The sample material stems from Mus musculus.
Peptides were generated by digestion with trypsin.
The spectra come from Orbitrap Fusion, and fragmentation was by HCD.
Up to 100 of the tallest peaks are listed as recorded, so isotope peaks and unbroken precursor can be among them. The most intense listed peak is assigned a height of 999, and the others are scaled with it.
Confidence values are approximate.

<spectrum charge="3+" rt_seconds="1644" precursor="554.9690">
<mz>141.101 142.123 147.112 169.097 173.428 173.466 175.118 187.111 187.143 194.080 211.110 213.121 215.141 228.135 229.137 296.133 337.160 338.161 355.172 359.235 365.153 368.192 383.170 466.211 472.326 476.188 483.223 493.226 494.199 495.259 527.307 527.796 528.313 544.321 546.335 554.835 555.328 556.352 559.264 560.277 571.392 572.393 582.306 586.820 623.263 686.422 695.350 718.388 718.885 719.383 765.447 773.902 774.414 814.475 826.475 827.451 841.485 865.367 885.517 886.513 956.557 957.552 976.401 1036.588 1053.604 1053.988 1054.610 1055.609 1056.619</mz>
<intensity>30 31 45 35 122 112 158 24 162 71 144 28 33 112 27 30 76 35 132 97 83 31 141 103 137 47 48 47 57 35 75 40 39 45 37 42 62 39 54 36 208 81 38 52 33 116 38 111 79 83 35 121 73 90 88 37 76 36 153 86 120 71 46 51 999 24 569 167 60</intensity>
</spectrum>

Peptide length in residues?
It has 16 residues.

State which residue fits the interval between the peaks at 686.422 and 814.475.
The match is glutamine (Q): gap 128.053, residue mass 128.059.

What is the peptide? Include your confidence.
VQSGTHPAAQDVLALR, probability 99%

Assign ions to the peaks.
1053.60 y10, 1054.61 y10 13C, 571.39 y5, 1055.61 y10 13C2, 175.12 y1, 885.52 y8, 211.11 b2-NH3, 383.17 SGTH internal, 472.33 y4, 773.90 y15-NH3²⁺, 956.56 y9, 686.42 y6, 228.14 b2, 718.39 y14²⁺, 814.48 y7, 886.51 y8 13C, 719.38 y14²⁺ 13C2, 572.39 y5 13C, 718.89 y14²⁺ 13C, 527.31 y10²⁺, 957.55 y9 13C, 1056.62 y10 13C3, 1036.59 y10-NH3, 483.22 PAAQD internal, 169.10 PA internal, 368.19 PAAQ internal, 141.10 PA-CO internal, 229.14 b2 13C